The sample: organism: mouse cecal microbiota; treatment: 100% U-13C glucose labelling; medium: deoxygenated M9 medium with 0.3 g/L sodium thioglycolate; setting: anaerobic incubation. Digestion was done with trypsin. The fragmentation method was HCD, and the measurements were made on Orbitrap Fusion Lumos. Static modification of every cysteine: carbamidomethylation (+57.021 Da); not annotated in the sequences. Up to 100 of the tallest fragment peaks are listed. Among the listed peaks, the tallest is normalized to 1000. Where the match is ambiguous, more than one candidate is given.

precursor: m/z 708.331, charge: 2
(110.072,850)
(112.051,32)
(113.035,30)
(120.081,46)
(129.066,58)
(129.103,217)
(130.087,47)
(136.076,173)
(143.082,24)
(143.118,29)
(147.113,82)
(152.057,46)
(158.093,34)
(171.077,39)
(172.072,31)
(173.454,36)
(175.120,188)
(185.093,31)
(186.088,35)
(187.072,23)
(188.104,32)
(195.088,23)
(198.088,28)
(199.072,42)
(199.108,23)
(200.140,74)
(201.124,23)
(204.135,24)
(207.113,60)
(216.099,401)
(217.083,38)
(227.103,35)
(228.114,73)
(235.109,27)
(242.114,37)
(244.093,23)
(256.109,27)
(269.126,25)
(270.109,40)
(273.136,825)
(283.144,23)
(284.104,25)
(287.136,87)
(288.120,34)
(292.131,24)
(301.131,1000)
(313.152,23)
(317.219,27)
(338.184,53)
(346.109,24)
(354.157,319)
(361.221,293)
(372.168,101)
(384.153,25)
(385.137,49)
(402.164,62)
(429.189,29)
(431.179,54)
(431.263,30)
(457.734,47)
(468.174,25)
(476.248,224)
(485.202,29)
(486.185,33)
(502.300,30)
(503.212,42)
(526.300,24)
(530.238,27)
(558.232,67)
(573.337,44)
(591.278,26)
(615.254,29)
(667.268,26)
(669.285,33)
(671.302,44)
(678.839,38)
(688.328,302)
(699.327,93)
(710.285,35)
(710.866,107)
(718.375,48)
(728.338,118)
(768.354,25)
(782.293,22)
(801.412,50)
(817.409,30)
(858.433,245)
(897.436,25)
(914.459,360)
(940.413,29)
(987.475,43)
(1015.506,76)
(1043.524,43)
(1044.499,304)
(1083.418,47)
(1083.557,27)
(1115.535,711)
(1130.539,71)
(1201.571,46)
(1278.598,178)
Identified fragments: 110.072 is H immonium, 129.066 is internal AG, 136.076 is Y immonium, 158.093 is y1-NH3+, 175.120 is y1+, 187.072 is internal GE, 207.113 is internal YA-CO, 235.109 is internal YA, 244.093 is internal GEG, 273.136 is a2+, 292.131 is internal YAG, 301.131 is b2+, 354.157 is b3-H2O+, 361.221 is y3+, 372.168 is b3+, 429.189 is b4+, 476.248 is y4+, 530.238 is a5+, 558.232 is b5+, 591.278 is y5+, 615.254 is b6+, 671.302 is y6-NH3+, 688.328 is y6+, 699.327 is parent-H2O++, 728.338 is b7+, 801.412 is y7+, 858.433 is y8+, 940.413 is b9+, 987.475 is y9+, 1044.499 is y10+, 1115.535 is y11+, 1278.598 is y12+
Leading candidate: HYAGEGLPDDSVR
Conf.: almost certain
Next best: none
Modified residues: none | Chemical formula: C60H90N18O22 | Calculated monoisotopic mass: 1414.6477 Da | Matched intensity: 65% | Bond coverage: 11 of 12 | Order taken from the database: S11-V12